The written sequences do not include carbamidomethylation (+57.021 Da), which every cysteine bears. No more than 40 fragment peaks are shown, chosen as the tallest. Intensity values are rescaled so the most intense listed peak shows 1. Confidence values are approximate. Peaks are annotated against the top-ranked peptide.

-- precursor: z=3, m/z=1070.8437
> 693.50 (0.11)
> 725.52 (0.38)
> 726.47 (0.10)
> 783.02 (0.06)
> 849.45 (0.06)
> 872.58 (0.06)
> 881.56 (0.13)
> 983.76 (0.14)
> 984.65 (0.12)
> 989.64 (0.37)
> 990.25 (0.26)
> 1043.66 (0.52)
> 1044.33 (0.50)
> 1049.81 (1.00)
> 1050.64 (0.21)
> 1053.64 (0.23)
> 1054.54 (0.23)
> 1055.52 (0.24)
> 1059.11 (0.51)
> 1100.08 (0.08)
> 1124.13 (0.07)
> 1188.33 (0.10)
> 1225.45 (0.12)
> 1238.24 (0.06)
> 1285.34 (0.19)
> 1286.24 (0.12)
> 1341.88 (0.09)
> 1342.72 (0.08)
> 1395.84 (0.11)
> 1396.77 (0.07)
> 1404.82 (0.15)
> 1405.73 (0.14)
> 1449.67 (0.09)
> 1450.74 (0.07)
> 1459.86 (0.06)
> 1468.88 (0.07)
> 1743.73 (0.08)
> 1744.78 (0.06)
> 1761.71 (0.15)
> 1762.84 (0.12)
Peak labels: 849.45 (y7) | 1225.45 (y10 +NVY) | 1449.67 (y12 +SH) | 725.52 (y12^2) | 783.02 (y13^2 +N[+0.9840]) | 1124.13 (y18^2) | 1188.33 (y19^2 +K) | 1285.34 (y21^2 +GH) | 1341.88 (y22^2 +L) | 989.64 (y25^3 +GNI) | 1761.71 (b15) | 881.56 (b15^2) | 1100.08 (b19^2) | 1238.24 (b21^2 +YI) | 1404.82 (b24^2 +M[+15.9949]AD) | 1468.88 (b25^2 +K) | 1743.73 (b15-H2O) | 872.58 (b15-H2O^2) | 1395.84 (b24-H2O^2) | 1459.86 (b25-H2O^2) | 1450.74 (y12 isotope) | 1762.84 (b15 isotope)
First choice: EDGNILGHKLEYNYN[+0.9840]SHNVYIM[+15.9949]ADKQK
Est. probability: 70%
Also possible: EDGNILGHKLEYN[+0.9840]YNSHNVYIM[+15.9949]ADKQK 15%; EDGNILGHKLEYNYNSHN[+0.9840]VYIM[+15.9949]ADKQK 5%
Same sequence; the site is what is uncertain.
From protein: Green fluorescent protein (GFP, P42212); Protein's organism: Aequorea victoria; Measured neutral mass: 3209.509 Da

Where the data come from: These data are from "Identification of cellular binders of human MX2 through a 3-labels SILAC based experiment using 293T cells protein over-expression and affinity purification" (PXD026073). This sample is of Homo sapiens origin. Peptides were generated by digestion with trypsin. Tandem mass spectra were obtained on LTQ Orbitrap Velos. Expect fragment mass errors of up to 0.5 m/z.